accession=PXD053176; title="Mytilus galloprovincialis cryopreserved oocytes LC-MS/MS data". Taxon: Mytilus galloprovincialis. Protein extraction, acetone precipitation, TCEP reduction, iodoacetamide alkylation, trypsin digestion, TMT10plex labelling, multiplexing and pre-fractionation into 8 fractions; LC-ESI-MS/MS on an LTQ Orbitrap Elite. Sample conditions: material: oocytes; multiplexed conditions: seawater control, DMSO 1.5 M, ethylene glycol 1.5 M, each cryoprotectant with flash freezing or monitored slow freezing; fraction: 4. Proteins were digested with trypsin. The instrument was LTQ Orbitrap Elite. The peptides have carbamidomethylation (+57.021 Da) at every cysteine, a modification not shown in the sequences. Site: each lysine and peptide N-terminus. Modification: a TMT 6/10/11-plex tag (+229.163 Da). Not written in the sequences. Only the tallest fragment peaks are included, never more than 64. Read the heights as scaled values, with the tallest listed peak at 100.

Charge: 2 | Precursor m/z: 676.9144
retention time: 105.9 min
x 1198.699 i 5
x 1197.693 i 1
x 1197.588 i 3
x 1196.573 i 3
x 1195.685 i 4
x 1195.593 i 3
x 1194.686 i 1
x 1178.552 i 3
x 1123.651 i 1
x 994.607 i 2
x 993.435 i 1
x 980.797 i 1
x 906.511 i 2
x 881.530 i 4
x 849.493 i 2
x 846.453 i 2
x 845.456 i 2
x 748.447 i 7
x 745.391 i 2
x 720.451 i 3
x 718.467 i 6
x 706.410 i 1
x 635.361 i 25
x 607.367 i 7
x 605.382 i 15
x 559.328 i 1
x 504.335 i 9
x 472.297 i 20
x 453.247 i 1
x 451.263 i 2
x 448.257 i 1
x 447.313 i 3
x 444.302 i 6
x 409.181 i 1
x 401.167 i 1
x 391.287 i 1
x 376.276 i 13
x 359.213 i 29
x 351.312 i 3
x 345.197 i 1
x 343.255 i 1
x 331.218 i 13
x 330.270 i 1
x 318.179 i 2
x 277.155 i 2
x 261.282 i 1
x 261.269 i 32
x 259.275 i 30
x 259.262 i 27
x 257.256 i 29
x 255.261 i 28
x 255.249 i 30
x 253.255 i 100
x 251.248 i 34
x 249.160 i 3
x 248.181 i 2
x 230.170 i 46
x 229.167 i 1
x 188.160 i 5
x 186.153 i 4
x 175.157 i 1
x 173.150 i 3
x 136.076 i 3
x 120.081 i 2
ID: ELYITGAK
ID confidence: near certain
Alternatives: none close
Elemental formula: C57[13C]8H107N11[15N]2O17
Calculated monoisotopic mass: 1351.8117 Da
Mass error: +1.9 ppm
Bonds covered: 7 of 7
Protein: 40S ribosomal protein S7 (MGAL_10B002301, A0A8B6BRR2)
Protein's organism: Mytilus galloprovincialis
Order taken from the database: none
Peak labels: immonium Y = 136.076; intact tag = 230.170; a(1) = 331.218; b(1) = 359.213; y(1) = 376.276; a(2) = 444.302; y(2) = 447.313; b(2) = 472.297; y(3) = 504.335; y(4) = 605.382; a(3) = 607.367; b(3) = 635.361; y(5) = 718.467; a(4) = 720.451; b(4) = 748.447; b(5) = 849.493; y(6) = 881.530; b(6) = 906.511; y(7) = 994.607